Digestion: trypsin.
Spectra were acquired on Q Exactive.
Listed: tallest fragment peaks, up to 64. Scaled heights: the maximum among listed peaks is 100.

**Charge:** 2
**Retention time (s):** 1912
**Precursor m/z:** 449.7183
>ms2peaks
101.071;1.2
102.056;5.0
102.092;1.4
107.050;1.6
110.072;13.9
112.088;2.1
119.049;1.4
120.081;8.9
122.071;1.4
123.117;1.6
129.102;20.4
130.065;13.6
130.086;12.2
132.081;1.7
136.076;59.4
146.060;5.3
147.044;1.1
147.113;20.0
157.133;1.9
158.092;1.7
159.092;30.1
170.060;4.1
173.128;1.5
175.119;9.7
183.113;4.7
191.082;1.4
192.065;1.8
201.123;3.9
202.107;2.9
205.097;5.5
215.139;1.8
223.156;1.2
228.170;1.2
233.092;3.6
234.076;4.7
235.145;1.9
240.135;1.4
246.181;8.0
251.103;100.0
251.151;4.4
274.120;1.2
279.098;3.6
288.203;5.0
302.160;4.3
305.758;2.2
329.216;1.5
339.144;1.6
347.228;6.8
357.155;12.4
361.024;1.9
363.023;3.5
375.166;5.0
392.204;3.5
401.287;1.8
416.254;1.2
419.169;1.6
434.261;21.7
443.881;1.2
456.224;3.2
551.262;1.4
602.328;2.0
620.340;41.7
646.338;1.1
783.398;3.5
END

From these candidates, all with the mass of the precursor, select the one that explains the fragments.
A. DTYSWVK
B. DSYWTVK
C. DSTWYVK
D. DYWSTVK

Option D.

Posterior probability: 0.99
Fragment ions:
| m/z | ion |
|---|---|
| 129.102 | y1-H2O |
| 130.086 | y1-NH3 |
| 136.076 | Y immonium |
| 147.113 | y1 |
| 159.092 | W immonium |
| 173.128 | internal-TV-CO |
| 183.113 | internal-TV-H2O |
| 201.123 | internal-TV |
| 228.170 | y2-H2O |
| 246.181 | y2 |
| 251.103 | a2 |
| 274.120 | internal-WS |
| 279.098 | b2 |
| 302.160 | y5-NH3^2 |
| 329.216 | y3-H2O |
| 347.228 | y3 |
| 357.155 | internal-WST-H2O |
| 375.166 | internal-WST |
| 392.204 | y6^2 |
| 416.254 | y4-H2O |
| 434.261 | y4 |
| 602.328 | y5-H2O |
| 620.340 | y5 |
| 783.398 | y6 |